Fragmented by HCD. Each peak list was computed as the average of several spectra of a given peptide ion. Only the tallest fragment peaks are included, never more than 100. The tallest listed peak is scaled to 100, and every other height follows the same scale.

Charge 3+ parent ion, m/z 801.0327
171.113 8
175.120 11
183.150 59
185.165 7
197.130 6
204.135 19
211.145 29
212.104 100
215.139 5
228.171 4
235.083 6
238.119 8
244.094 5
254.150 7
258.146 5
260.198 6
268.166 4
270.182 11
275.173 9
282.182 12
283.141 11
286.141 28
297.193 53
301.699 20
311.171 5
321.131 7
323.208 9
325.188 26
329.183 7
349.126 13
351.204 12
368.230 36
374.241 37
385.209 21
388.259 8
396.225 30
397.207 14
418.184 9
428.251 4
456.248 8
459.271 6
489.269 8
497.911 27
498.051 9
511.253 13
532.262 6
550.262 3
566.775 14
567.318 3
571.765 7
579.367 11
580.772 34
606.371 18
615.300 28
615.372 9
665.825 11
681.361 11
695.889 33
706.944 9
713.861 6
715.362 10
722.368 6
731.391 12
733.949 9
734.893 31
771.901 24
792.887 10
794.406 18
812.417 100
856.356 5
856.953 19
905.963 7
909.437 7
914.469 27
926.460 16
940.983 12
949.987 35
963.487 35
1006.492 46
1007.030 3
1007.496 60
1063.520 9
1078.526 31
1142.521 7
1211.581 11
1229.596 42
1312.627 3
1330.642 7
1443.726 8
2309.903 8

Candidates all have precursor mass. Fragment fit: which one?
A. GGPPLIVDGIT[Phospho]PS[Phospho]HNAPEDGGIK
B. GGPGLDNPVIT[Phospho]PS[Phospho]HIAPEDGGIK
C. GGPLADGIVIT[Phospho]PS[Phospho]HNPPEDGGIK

C, that is, GGPLADGIVIT[Phospho]PS[Phospho]HNPPEDGGIK.

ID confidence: 0.99
Matched peaks: 260.198 (y2), 374.241 (y4), 489.269 (y5), 715.362 (y7), 812.417 (y8), 926.460 (y9), 1063.520 (y10), 532.262 (y10 2+), 212.104 (b3), 325.188 (b4), 396.225 (b5), 511.253 (b6), 681.361 (b8), 794.406 (y8-H2O), 909.437 (y9-NH3), 566.775 (y11-H3PO4 2+), 1229.596 (y12-H3PO4), 615.300 (y12-H3PO4 2+), 550.262 (b7-H2O), 297.193 (a4), 368.230 (a5), 244.094 (int ADG), 268.166 (int GPL), 270.182 (int GIV), 282.182 (int PLA), 286.141 (int DGI), 385.209 (int DGIV), 397.207 (int PLAD), 567.318 (int PLADGI)